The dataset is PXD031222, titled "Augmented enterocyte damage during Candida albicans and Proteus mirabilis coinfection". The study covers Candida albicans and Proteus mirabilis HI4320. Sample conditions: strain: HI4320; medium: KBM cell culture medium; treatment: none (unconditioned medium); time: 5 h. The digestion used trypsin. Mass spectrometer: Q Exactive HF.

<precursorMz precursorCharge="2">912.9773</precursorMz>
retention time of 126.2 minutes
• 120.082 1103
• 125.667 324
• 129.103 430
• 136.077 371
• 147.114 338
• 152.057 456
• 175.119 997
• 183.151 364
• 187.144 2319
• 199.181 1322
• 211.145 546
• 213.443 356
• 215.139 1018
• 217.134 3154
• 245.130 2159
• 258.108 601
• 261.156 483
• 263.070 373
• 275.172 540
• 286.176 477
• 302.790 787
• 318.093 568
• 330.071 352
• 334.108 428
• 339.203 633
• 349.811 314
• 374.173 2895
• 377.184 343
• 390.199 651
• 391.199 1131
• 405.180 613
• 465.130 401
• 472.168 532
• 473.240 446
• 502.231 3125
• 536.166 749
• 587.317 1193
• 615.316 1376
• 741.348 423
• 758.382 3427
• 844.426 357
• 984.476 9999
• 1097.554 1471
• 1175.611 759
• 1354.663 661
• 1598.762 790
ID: LIPFEQLPEPQATGER [highly likely, 90%]
Elemental formula: C82H129N21O26
Theoretical neutral mass: 1823.9418 Da
Precursor mass error: -0.9 ppm
Share of listed intensity explained: 54%
Bonds covered: 5 of 15
Neutral mass: 1823.940 Da
Order not fixed by the main ion series: L1-F4, E5-Q6, P8-E9, P10-E15
Annotated peaks: immonium F (120.082) | y1 (175.119) | a2 (199.181) | internal QLP (339.203) | internal PFE (374.173) | internal FEQ (405.180) | internal PFEQ (502.231) | internal PFEQL (615.316) | y7-NH3 (741.348) | y7 (758.382) | y9 (984.476) | y10 (1097.554) | y12 (1354.663)